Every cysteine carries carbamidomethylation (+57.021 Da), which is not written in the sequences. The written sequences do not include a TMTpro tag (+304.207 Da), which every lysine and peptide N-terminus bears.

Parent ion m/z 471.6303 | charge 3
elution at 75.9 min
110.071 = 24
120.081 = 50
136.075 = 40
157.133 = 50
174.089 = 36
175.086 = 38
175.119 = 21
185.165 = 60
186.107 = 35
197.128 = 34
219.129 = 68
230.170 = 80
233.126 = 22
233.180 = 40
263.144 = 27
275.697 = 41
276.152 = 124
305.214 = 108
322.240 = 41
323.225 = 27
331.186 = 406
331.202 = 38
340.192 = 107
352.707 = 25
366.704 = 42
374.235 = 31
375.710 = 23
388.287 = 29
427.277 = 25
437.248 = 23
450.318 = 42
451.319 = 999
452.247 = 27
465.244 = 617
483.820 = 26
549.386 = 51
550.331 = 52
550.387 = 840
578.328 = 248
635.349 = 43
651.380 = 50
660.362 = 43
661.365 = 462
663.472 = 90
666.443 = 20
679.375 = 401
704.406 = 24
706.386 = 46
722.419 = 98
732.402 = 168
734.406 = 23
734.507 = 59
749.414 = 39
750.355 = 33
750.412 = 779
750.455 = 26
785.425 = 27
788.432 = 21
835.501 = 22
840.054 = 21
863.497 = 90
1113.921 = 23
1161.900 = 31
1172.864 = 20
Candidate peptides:
  CLTAIVK	0.99
PTMs: only the fixed ones
Calculated mass: 1411.8718 Da
Explained intensity: 71%
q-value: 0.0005
Species: Homo sapiens
Stretches of unproven order: none
Peak annotations: 451.319 (y(1)); 550.387 (y(2)); 750.412 (b(4)); 465.244 (b(1)); 661.365 (b(3)-18); 679.375 (b(3)); 578.328 (b(2)); 732.402 (b(4)-18); 305.214 (intact tag); 722.419 (a(4)); 663.472 (y(3)); 863.497 (b(5)); 734.507 (y(4)); 550.331 (a(2)); 651.380 (a(3)); 275.697 (y(2)^2); 437.248 (a(1)); 835.501 (a(5))

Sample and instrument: In terms of species, the sample is from Homo sapiens. The sample was digested using trypsin. Acquisition details: instrument Orbitrap Exploris 480, fragmentation HCD.